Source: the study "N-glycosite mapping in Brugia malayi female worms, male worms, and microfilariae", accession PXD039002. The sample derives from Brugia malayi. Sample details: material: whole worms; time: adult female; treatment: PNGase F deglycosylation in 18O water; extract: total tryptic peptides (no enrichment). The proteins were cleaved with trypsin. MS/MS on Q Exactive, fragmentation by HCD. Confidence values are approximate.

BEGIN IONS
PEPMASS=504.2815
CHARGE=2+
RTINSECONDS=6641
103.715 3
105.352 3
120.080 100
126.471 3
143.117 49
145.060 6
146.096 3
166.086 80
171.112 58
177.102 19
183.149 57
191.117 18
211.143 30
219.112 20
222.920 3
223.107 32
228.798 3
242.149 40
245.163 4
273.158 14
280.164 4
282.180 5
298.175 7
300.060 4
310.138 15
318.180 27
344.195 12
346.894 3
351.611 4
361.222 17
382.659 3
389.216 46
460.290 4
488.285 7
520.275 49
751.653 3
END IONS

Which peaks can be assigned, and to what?
166.09 [y1], 223.11 [y2], 310.14 [y3], 520.28 [y5], 171.11 [b2], 242.15 [b3], 389.22 [b4], 488.29 [b5], 143.12 [a2], 361.22 [a4], 460.29 [a5], 145.06 [internal SG], 183.15 [internal PI-CO], 191.12 [internal AF-CO], 211.14 [internal PI], 219.11 [internal AF], 280.16 [internal PIS-H2O], 298.18 [internal PIS], 318.18 [internal VAF], 344.20 [internal FVP], 120.08 [imm(F)]

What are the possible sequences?
AVAFVPISGF
Estimated confidence: secure

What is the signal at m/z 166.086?
At m/z 166.086: y1, corresponding to the last residue (F), charge 1+.

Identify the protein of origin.
Elongation factor 1-alpha (Bm5195, A0A1I9G191), residues 187 to 196; it is shared, with other genes numbering 1.